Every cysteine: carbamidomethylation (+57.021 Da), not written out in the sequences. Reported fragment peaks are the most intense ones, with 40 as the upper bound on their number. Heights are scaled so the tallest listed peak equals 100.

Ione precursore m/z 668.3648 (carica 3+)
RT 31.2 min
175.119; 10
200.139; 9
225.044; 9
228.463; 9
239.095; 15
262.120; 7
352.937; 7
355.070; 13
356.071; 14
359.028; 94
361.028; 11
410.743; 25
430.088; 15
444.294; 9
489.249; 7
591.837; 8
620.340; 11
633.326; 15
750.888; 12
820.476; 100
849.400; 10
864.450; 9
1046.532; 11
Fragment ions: y1 (175.119) | y4 (444.294) | y8 (820.476) | y8++ (410.743) | y11++ (591.837) | y12++ (620.340) | y14++ (750.888) | y16++ (864.450) | b9 (1046.532) | int(FN) (262.120) | int(FNIN) (489.249)
Assignment: KFNINFGPQHPAAHGVLR
Match probability: 0.90
Elemental formula: C92H139N29O22; Theoretical neutral mass: 2002.0649 Da; Bonds covered: 8 of 17; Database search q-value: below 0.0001; Source protein: NADH-quinone oxidoreductase subunit D (nuoD, Q9A6X4); Residues the ladder does not order: K1-F2, N3-I4, N5-F6, P8-Q9, P11-H14, G15-L17

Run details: The biological material was derived from Caulobacter vibrioides. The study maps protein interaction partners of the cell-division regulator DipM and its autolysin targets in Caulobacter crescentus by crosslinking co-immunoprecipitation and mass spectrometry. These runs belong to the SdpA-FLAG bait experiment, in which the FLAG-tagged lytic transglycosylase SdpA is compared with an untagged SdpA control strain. Sample details: strain: NA1000 derivative; material: cells; extract: anti-FLAG co-immunoprecipitation after formaldehyde crosslinking. Enzyme: trypsin. Acquisition: HCD on Q Exactive Plus.